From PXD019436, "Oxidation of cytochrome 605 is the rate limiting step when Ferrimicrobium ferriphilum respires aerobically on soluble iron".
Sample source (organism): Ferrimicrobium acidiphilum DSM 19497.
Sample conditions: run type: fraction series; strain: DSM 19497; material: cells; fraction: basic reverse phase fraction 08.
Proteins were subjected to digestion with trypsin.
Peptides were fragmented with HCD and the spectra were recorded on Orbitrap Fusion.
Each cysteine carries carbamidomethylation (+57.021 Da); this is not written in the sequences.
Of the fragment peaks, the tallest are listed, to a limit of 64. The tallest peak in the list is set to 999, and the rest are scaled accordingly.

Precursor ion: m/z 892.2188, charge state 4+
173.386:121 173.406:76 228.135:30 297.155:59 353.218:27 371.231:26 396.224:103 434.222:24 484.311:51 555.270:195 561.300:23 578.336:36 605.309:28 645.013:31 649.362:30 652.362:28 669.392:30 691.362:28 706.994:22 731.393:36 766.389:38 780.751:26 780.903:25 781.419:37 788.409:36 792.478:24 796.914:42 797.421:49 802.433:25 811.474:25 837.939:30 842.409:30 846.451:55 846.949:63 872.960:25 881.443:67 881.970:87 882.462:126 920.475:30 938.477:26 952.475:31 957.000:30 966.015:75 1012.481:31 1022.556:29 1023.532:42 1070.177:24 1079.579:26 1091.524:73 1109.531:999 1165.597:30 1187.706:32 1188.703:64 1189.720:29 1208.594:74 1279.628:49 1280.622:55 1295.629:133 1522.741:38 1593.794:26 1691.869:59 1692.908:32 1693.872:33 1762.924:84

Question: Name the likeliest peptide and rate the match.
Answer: AVSLLNAAAGNGIAHTMVAPALNLSVPMW[Trp->Kynurenin]GLSGTEK - very likely

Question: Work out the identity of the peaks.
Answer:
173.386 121 ?
173.406 76 ?
228.135 30 LN internal
297.155 59 ?
353.218 27 b4-H2O
371.231 26 b4
396.224 103 PALN internal
434.222 24 y4
484.311 51 b5
555.270 195 y10²⁺
561.300 23 ?
578.336 36 ?
605.309 28 ?
645.013 31 ?
649.362 30 ?
652.362 28 b7-NH3
669.392 30 b7
691.362 28 y7
706.994 22 ?
731.393 36 b16²⁺
766.389 38 ?
780.751 26 ?
780.903 25 ?
781.419 37 ?
788.409 36 b17-NH3²⁺
792.478 24 ?
796.914 42 b17²⁺
797.421 49 b17²⁺+i
802.433 25 ?
811.474 25 b9
837.939 30 b18-NH3²⁺
842.409 30 ?
846.451 55 b18²⁺
846.949 63 b18²⁺+i
872.960 25 b19-H2O²⁺
881.443 67 y8
881.970 87 b19²⁺
882.462 126 ?
920.475 30 ?
938.477 26 ?
952.475 31 ?
957.000 30 b21-H2O²⁺
966.015 75 b21²⁺
1012.481 31 y9
1022.556 29 b22²⁺
1023.532 42 ?
1070.177 24 ?
1079.579 26 b23²⁺
1091.524 73 y10-H2O
1109.531 999 y10
1165.597 30 y35³⁺
1187.706 32 ?
1188.703 64 ?
1189.720 29 ?
1208.594 74 y11
1279.628 49 ?
1280.622 55 ?
1295.629 133 y12
1522.741 38 y14
1593.794 26 ?
1691.869 59 b18
1692.908 32 ?
1693.872 33 ?
1762.924 84 b19

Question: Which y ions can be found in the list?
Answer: y4, y7, y8, y9, y10, y11, y12, y14 and y35.

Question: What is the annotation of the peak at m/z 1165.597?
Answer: m/z 1165.597 = y35³⁺; the last 35 residues (VSLLNAAAGNGIAHTMVAPALNLSVPMWGLSGTEK), charge 3+.

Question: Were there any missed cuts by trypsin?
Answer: There are none.

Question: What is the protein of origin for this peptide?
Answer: Uncharacterized protein (FEAC_24950, A0A0D8FU75), residues 127 to 162.